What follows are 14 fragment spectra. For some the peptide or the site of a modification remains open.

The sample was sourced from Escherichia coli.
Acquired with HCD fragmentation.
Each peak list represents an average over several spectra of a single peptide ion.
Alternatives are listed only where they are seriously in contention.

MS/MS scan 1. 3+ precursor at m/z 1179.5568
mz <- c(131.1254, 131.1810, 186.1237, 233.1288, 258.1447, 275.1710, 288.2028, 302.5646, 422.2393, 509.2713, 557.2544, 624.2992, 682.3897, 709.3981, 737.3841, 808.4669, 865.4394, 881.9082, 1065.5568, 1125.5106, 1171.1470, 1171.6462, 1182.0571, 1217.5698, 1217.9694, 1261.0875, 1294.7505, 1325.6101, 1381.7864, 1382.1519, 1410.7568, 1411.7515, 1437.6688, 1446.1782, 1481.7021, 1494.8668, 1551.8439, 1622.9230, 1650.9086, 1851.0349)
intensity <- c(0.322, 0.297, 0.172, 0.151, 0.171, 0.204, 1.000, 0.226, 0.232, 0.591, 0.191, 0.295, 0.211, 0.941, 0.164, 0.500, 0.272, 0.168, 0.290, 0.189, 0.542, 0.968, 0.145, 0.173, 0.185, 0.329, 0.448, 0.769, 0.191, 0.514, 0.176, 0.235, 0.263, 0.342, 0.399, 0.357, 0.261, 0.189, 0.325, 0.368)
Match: ATSSDLAQIESALNEMIANNQDREAFNEADIR - probable, 90%
Intensity explained: 33%
Fragment assignments:
- 288.2028: y2
- 881.9082: y15 2+
- 1125.5106: y19 2+
- 1182.0571: y20 2+
- 1217.5698: y21 2+
- 1261.0875: y22 2+
- 1325.6101: y23 2+
- 1382.1519: y24 2+
- 1446.1782: y25 2+
- 1481.7021: y26 2+
- 1437.6688: y25-NH3 2+
- 557.2544: b6-H2O

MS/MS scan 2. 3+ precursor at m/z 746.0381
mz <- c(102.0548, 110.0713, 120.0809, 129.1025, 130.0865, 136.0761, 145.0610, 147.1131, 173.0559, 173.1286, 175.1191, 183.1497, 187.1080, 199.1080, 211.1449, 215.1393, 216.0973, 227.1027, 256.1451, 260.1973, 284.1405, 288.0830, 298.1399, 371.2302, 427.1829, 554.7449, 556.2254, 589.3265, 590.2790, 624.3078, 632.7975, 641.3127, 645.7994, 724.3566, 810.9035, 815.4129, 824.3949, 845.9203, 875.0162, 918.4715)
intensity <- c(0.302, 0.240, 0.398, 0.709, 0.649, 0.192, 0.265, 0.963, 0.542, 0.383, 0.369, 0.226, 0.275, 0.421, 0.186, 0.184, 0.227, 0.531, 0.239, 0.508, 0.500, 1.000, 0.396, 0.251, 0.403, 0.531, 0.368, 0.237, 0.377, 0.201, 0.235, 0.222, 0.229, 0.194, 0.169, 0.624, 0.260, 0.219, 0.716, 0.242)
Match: DGDISILELNVTLPEAEELK + a potassium ion in place of a proton (+37.956 Da) (site open) - probable, 90%
Fragment assignments:
- 147.1131: y1
- 260.1973: y2
- 815.4129: y7
- 918.4715: y16 2+
- 173.0559: b2
- 288.0830: b3
- 129.1025: y1-H2O
- 130.0865: y1-NH3
- 371.2302: y3-H2O
- 145.0610: a2
- 298.1399: PEA internal
- 427.1829: PEAE internal
- 556.2254: PEAEE internal
- 102.0548: Imm-E

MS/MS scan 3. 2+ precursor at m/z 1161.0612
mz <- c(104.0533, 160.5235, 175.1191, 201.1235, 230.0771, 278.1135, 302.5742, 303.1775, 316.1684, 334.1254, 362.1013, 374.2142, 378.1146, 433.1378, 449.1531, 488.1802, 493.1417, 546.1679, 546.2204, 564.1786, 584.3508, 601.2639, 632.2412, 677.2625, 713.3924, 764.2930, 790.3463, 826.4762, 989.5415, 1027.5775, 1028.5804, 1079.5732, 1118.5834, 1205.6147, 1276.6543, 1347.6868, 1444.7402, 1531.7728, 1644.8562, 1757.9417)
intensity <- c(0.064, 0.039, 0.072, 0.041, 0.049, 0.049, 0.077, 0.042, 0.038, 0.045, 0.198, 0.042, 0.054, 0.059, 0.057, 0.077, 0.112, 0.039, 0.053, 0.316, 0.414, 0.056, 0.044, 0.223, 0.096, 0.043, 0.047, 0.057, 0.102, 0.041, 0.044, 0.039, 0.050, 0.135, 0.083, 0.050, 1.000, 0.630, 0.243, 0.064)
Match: DDMMALLSPAASEYLEPLAQR - secure, 99%
Intensity explained: 87%
Fragment assignments:
- 175.1191: y1
- 303.1775: y2
- 374.2142: y3
- 584.3508: y5
- 713.3924: y6
- 826.4762: y7
- 989.5415: y8
- 1118.5834: y9
- 1205.6147: y10
- 1276.6543: y11
- 1347.6868: y12
- 1444.7402: y13
- 1531.7728: y14
- 1644.8562: y15
- 1757.9417: y16
- 362.1013: b3
- 493.1417: b4
- 564.1786: b5
- 677.2625: b6
- 790.3463: b7
- 546.1679: b5-H2O
- 201.1235: LS internal
- 316.1684: MAL internal
- 334.1254: MMA internal
- 378.1146: DMM internal
- 449.1531: DMMA internal
- 104.0533: Imm-M

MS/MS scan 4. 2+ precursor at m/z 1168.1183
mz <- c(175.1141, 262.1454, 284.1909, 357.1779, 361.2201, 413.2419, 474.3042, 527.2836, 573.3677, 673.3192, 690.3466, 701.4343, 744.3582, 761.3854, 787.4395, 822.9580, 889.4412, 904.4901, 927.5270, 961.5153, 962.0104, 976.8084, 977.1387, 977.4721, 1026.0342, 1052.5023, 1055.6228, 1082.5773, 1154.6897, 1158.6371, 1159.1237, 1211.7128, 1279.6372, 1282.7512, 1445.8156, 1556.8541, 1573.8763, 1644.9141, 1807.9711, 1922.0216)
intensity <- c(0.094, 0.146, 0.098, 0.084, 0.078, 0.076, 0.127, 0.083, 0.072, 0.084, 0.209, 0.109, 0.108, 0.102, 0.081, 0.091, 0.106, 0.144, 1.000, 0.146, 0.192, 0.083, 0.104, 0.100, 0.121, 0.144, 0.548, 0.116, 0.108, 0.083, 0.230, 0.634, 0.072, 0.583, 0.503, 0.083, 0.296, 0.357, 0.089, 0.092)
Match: AVIEN(deam)YAQYAGVKPEQVLVSR - secure, 99%
Intensity explained: 75%
Fragment assignments:
- 361.2201: y3
- 474.3042: y4
- 573.3677: y5
- 701.4343: y6
- 927.5270: y8
- 1055.6228: y9
- 1154.6897: y10
- 1211.7128: y11
- 1282.7512: y12
- 1445.8156: y13
- 1573.8763: y14
- 787.4395: y14 2+
- 1644.9141: y15
- 822.9580: y15 2+
- 1807.9711: y16
- 904.4901: y16 2+
- 962.0104: y17 2+
- 413.2419: b4
- 1556.8541: y14-NH3
- 673.3192: b6-H2O
- 744.3582: b7-H2O
- 1159.1237: prec-H2O 2+
- 357.1779: EQV internal

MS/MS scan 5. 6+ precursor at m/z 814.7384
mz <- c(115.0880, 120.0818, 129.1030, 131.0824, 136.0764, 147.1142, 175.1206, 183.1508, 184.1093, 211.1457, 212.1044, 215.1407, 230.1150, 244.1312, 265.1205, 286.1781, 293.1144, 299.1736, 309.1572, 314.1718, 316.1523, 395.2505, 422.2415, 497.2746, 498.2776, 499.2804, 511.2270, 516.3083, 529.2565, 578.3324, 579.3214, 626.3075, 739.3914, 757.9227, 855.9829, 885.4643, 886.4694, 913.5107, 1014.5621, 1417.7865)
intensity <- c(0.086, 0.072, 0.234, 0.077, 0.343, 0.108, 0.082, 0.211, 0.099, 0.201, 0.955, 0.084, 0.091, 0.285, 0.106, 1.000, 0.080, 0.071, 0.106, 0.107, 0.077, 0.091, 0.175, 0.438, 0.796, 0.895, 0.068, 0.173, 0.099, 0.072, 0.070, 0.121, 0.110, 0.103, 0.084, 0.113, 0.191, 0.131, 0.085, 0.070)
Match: ASAAESAGGHLDPQN(deam)TGKHEGPEGAGHLGDLPALVVNNDGKATDAVIAPR - outside chance, 20%; or ASAAESAGGHLDPQNTGKHEGPEGAGHLGDLPALVVN(deam)NDGKATDAVIAPR - outside chance, 20%; or ASAAESAGGHLDPQNTGKHEGPEGAGHLGDLPALVVNN(deam)DGKATDAVIAPR - outside chance, 20%; or anything else - uncertain, 40%
Fragment assignments for the leading candidate:
- 175.1206: y1
- 913.5107: y9
- 230.1150: b3
- 212.1044: b3-H2O
- 131.0824: a2

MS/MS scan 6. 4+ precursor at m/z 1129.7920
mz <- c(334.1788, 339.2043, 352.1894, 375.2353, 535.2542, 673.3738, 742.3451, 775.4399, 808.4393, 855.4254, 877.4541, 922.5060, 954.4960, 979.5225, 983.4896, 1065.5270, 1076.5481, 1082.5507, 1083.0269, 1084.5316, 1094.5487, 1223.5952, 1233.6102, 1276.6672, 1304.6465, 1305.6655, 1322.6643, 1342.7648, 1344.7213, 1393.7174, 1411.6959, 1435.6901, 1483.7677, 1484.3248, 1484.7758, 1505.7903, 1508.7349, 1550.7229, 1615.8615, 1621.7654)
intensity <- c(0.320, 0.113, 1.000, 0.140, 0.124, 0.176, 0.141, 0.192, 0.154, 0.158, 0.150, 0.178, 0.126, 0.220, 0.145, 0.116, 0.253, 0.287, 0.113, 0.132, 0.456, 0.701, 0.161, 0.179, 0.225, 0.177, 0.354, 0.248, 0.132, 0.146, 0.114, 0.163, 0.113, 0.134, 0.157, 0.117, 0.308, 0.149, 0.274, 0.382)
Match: ASYNVEGAFQASNKNIADAVN(deam)SVLTDTIADMSQDTSIHEFIK - uncertain, 50%; or anything else - uncertain, 50%
Fragment assignments:
- 673.3738: y5
- 1304.6465: y11
- 1435.6901: y12
- 1550.7229: y13
- 1621.7654: y14
- 1083.0269: y19 2+
- 1233.6102: y22 2+
- 1411.6959: y26 2+
- 535.2542: b5
- 1483.7677: b29 2+
- 1305.6655: y11 isotope

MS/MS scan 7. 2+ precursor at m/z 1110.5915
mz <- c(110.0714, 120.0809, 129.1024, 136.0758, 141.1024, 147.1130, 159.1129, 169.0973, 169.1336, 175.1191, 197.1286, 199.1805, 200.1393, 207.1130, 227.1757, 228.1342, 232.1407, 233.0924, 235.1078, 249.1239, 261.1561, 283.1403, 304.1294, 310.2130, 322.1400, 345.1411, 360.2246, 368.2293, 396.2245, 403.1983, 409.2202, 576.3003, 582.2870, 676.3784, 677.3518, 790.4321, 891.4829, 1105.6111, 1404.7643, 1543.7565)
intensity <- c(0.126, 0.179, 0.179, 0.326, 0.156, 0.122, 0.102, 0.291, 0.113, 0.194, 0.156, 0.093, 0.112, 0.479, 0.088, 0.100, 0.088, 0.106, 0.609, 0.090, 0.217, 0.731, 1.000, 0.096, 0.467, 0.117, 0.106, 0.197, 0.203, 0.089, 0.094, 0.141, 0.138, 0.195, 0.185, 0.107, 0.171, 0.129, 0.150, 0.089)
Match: AYSVPANIGELTLTLTSEVNK - secure, 99%
Intensity explained: 78%
Fragment assignments:
- 147.1130: y1
- 261.1561: y2
- 360.2246: y3
- 576.3003: y5
- 677.3518: y6
- 790.4321: y7
- 891.4829: y8
- 1105.6111: y10
- 1404.7643: y13
- 235.1078: b2
- 322.1400: b3
- 129.1024: y1-H2O
- 304.1294: b3-H2O
- 403.1983: b4-H2O
- 207.1130: a2
- 141.1024: PA-CO internal
- 169.0973: PA internal
- 169.1336: VP-CO internal
- 197.1286: VP internal
- 200.1393: NI-CO internal
- 228.1342: NI internal
- 283.1403: PAN internal
- 396.2245: PANI internal
- 582.2870: PANIGE internal
- 136.0758: Imm-Y

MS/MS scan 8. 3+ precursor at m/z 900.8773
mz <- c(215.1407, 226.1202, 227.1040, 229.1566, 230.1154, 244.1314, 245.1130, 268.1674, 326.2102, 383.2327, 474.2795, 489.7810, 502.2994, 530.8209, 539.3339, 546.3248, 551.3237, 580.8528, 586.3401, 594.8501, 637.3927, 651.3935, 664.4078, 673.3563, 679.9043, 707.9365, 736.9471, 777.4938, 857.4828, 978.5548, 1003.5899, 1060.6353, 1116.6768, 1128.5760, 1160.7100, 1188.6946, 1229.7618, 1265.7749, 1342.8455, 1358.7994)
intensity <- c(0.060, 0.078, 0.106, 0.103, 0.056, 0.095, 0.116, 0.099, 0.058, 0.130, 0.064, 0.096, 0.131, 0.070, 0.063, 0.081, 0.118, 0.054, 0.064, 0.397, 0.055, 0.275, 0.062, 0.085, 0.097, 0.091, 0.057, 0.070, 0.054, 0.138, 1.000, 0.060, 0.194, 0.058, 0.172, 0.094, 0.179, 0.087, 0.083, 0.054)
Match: AVPLPLRQQNLQILIPELIGYLAK - probable, 90%
Intensity explained: 28%
Fragment assignments:
- 551.3237: y5
- 664.4078: y6
- 777.4938: y7
- 1116.6768: y10
- 1229.7618: y11
- 1342.8455: y12
- 1160.7100: y20 2+
- 1265.7749: y22 2+
- 268.1674: b3
- 1358.7994: b12
- 679.9043: b12 2+
- 227.1040: PE internal
- 673.3563: PELIGY internal

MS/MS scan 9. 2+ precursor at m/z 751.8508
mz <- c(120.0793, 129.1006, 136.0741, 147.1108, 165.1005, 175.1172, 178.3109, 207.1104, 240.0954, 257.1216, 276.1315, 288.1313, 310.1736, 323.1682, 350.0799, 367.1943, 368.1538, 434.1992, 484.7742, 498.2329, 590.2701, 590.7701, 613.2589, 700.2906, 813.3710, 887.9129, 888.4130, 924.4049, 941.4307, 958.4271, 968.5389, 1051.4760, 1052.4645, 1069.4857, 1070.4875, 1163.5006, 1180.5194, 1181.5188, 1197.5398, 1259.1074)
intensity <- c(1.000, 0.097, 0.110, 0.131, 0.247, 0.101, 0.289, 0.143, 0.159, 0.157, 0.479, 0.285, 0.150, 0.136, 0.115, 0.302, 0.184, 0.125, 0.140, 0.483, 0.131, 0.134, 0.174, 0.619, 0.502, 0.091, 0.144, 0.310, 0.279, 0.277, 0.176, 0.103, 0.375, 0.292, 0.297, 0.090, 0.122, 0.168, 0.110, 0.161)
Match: ASFQQQLSDMGYK - secure, 99%
Intensity explained: 74%
Fragment assignments:
- 147.1108: y1
- 310.1736: y2
- 367.1943: y3
- 498.2329: y4
- 613.2589: y5
- 700.2906: y6
- 813.3710: y7
- 941.4307: y8
- 1069.4857: y9
- 1197.5398: y10
- 434.1992: b4
- 129.1006: y1-H2O
- 924.4049: y8-NH3
- 1051.4760: y9-H2O
- 1052.4645: y9-NH3
- 1180.5194: y10-NH3
- 590.2701: y10-H2O 2+
- 288.1313: b3-H2O
- 257.1216: QQ internal
- 276.1315: FQ internal
- 120.0793: Imm-F
- 136.0741: Imm-Y
- 590.7701: y10-H2O 2+ isotope
- 1070.4875: y9 isotope
- 1181.5188: y10-NH3 isotope

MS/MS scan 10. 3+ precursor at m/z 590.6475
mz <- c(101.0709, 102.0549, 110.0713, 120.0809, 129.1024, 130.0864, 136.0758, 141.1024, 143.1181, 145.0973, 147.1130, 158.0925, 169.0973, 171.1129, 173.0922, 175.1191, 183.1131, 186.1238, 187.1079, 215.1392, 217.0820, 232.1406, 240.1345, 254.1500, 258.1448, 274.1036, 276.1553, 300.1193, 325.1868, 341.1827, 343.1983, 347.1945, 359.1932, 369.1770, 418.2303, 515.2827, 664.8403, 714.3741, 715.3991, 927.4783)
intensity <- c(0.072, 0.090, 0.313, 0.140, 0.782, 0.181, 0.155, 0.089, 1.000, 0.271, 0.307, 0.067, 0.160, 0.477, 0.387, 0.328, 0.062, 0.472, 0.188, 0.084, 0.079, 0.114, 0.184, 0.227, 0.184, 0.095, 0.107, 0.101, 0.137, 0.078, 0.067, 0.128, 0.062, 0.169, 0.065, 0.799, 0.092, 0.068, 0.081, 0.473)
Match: AVTAVSEGKPDSIPAAEK - secure, 99%
Intensity explained: 85%
Fragment assignments:
- 147.1130: y1
- 276.1553: y2
- 347.1945: y3
- 418.2303: y4
- 515.2827: y5
- 258.1448: y5 2+
- 715.3991: y7
- 927.4783: y9
- 664.8403: y13 2+
- 714.3741: y14 2+
- 171.1129: b2
- 343.1983: b4
- 129.1024: y1-H2O
- 130.0864: y1-NH3
- 254.1500: b3-H2O
- 325.1868: b4-H2O
- 143.1181: a2
- 141.1024: PA-CO internal
- 145.0973: TA-CO internal
- 169.0973: PA internal
- 173.0922: TA internal
- 186.1238: GK internal
- 187.1079: VS internal
- 217.0820: SE internal
- 240.1345: PAA internal
- 274.1036: SEG internal
- 300.1193: PDS internal
- 341.1827: KPD internal
- 359.1932: TAVS internal
- 369.1770: PAAE internal
- 102.0549: Imm-E

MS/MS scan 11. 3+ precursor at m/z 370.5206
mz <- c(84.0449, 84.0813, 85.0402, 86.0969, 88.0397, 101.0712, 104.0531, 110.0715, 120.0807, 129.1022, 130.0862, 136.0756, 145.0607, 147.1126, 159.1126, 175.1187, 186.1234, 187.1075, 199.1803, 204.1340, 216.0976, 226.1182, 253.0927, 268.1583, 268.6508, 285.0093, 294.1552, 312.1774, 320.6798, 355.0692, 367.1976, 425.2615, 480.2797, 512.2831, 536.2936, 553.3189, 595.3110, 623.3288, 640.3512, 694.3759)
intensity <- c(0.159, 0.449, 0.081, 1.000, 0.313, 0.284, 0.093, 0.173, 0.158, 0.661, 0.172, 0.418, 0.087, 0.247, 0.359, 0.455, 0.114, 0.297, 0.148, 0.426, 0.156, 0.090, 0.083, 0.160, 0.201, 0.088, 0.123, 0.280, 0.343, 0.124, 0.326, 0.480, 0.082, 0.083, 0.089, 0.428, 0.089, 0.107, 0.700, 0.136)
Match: DGN(deam)KVDLYGK - secure, 99%
Intensity explained: 47%
Fragment assignments:
- 147.1126: y1
- 204.1340: y2
- 367.1976: y3
- 480.2797: y4
- 595.3110: y5
- 694.3759: y6
- 129.1022: y1-H2O
- 130.0862: y1-NH3
- 186.1234: y2-H2O
- 187.1075: y2-NH3
- 88.0397: a1
- 145.0607: a2
- 84.0813: Imm-K-NH3
- 86.0969: Imm-L/I
- 136.0756: Imm-Y

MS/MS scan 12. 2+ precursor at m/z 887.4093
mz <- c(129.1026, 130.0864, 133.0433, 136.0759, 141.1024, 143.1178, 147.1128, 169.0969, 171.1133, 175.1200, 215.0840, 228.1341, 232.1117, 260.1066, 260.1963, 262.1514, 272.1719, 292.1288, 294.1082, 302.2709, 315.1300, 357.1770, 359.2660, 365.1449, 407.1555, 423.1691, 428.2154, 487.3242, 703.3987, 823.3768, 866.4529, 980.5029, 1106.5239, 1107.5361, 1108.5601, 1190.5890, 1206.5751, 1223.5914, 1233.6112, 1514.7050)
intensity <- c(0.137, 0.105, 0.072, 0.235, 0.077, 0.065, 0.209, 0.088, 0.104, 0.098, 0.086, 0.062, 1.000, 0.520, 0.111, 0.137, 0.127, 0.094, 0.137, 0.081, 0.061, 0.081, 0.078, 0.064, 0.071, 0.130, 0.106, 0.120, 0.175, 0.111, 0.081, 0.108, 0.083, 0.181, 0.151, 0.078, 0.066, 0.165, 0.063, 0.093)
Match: C(cam)VYQDQNYSEGAVIK - secure, 99%
Intensity explained: 73%
Fragment assignments:
- 147.1128: y1
- 260.1963: y2
- 359.2660: y3
- 487.3242: y5
- 703.3987: y7
- 866.4529: y8
- 980.5029: y9
- 1108.5601: y10
- 1223.5914: y11
- 1514.7050: y13
- 260.1066: b2
- 423.1691: b3
- 129.1026: y1-H2O
- 130.0864: y1-NH3
- 1206.5751: y11-NH3
- 133.0433: a1
- 232.1117: a2
- 143.1178: AV-CO internal
- 171.1133: AV internal
- 228.1341: GAV internal
- 292.1288: YQ internal
- 357.1770: EGAV internal
- 365.1449: NYS internal
- 407.1555: YQD internal
- 136.0759: Imm-Y

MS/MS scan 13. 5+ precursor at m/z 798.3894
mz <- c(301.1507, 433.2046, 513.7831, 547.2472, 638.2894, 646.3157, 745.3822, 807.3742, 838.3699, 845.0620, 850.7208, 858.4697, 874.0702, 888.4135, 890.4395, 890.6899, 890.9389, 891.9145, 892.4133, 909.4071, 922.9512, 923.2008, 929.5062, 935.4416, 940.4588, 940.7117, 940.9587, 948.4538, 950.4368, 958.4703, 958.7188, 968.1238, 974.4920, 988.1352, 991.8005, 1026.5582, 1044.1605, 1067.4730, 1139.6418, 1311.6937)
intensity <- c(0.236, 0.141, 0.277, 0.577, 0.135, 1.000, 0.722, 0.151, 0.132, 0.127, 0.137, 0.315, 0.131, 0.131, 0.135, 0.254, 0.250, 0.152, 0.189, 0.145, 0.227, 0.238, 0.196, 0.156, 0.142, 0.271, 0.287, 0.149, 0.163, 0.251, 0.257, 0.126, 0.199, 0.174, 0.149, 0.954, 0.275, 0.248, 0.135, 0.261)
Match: ASAAESAGGHLDPQNTGKHEGPEGAGHLGDLPALVVNNDGK - probable, 90%
Intensity explained: 59%
Fragment assignments:
- 433.2046: y4
- 547.2472: y5
- 646.3157: y6
- 745.3822: y7
- 858.4697: y8
- 929.5062: y9
- 1026.5582: y10
- 513.7831: y10 2+
- 1139.6418: y11
- 1311.6937: y13
- 974.4920: y29 3+
- 301.1507: b4
- 1067.4730: b12
- 950.4368: b30 3+
- 988.1352: b31 3+
- 1044.1605: b33 3+
- 638.2894: b14-NH3 2+

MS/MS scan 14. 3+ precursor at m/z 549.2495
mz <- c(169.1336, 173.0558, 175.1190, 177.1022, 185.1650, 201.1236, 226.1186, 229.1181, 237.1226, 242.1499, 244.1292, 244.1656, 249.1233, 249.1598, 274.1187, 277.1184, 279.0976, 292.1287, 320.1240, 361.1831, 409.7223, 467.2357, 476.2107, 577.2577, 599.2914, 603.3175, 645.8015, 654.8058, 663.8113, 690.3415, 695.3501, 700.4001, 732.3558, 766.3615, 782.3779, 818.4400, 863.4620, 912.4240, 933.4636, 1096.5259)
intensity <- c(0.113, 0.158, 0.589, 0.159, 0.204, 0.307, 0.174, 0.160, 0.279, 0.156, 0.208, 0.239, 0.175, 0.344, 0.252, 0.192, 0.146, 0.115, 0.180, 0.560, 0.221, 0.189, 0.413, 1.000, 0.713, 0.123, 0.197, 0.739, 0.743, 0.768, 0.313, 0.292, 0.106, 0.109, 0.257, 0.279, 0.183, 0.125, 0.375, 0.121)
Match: DGFETYDKLTDADR - secure, 99%
Intensity explained: 66%
Fragment assignments:
- 175.1190: y1
- 361.1831: y3
- 476.2107: y4
- 577.2577: y5
- 690.3415: y6
- 818.4400: y7
- 409.7223: y7 2+
- 933.4636: y8
- 467.2357: y8 2+
- 1096.5259: y9
- 599.2914: y10 2+
- 663.8113: y11 2+
- 173.0558: b2
- 320.1240: b3
- 654.8058: y11-H2O 2+
- 292.1287: a3
- 244.1292: DK internal
- 249.1233: FE-CO internal
- 277.1184: FE internal
- 279.0976: YD internal